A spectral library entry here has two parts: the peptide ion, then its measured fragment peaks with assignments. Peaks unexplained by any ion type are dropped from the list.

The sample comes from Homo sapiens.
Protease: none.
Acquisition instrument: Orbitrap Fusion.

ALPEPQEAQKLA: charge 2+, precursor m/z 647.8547
> 157.133 <4> = a(2)
> 185.128 <2> = b(2)
> 203.139 <1> = y(2)
> 331.235 <1> = y(3)
> 355.161 <2> = int EPQ
> 426.199 <2> = int PQEA
> 442.746 <6> = y(8)^2+
> 554.259 <2> = int PQEAQ
> 652.298 <1> = int PEPQEA
> 659.375 <1> = y(6)
> 682.352 <3> = int PQEAQK
> 884.485 <14> = y(8)
> 964.473 <1> = b(9)
> 1092.567 <1> = b(10)
> 1110.580 <56> = y(10)
> 1177.660 <2> = a(11)
> 1205.653 <10> = b(11)
> 1294.701 <100> = prec
Certainty: 0.99

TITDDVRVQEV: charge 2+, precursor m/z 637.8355
> 187.144 <30> = a(2)
> 215.139 <9> = b(2)
> 229.119 <3> = y(2)-18
> 247.130 <2> = y(2)
> 332.109 <3> = int TDD
> 530.767 <2> = y(9)^2+
> 630.357 <6> = y(5)
> 729.429 <10> = y(6)
> 844.455 <7> = y(7)
> 900.479 <3> = b(8)
> 959.485 <6> = y(8)
> 1028.538 <9> = b(9)
> 1060.531 <59> = y(9)
> 1157.583 <15> = b(10)
> 1274.662 <100> = prec
Certainty: 0.99

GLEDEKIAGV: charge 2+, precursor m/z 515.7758
> 84.044 <2> = E-18 immonium
> 84.081 <5> = K-17 immonium
> 86.096 <20> = L/I immonium
> 102.055 <4> = E immonium
> 118.086 <6> = y(1)
> 143.118 <31> = a(2)
> 157.097 <1> = y(2)-18
> 157.133 <1> = int IA-28
> 171.113 <15> = b(2)
> 175.107 <12> = y(2)
> 185.128 <1> = int IA
> 227.066 <1> = int ED-18
> 240.134 <4> = int EK-18
> 243.134 <1> = int LE
> 245.077 <1> = int ED
> 246.145 <4> = y(3)
> 258.145 <2> = int EK
> 300.155 <3> = b(3)
> 371.230 <2> = int EKI
> 415.183 <2> = b(4)
> 421.718 <1> = y(8)-18^2+
> 486.258 <3> = int DEKI
> 487.324 <4> = y(5)
> 544.225 <1> = b(5)
> 616.368 <7> = y(6)
> 672.322 <1> = b(6)
> 731.395 <17> = y(7)
> 767.392 <2> = b(7)-18
> 785.405 <7> = b(7)
> 842.426 <6> = y(8)-18
> 856.440 <17> = b(8)
> 860.437 <35> = y(8)
> 913.466 <7> = b(9)
> 1030.543 <100> = prec
Certainty: 0.99

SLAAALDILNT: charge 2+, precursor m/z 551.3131
> 86.097 <100> = L/I immonium
> 120.066 <18> = y(1)
> 173.130 <95> = a(2)
> 201.125 <52> = b(2)
> 216.099 <15> = y(2)-18
> 217.083 <18> = y(2)-17
> 228.136 <9> = int LN
> 234.110 <21> = y(2)
> 272.162 <19> = b(3)
> 300.157 <17> = int ALD
> 342.204 <10> = int LDI
> 371.194 <17> = int AALD
> 414.237 <21> = b(5)
> 509.313 <17> = b(6)-18
> 527.321 <16> = b(6)
> 575.310 <12> = y(5)
> 642.350 <20> = b(7)
> 670.386 <14> = y(6)-18
> 742.404 <13> = y(7)-17
> 755.439 <33> = b(8)
> 868.514 <17> = b(9)
> 883.488 <41> = y(9)-18
> 901.504 <36> = y(9)
Certainty: 0.99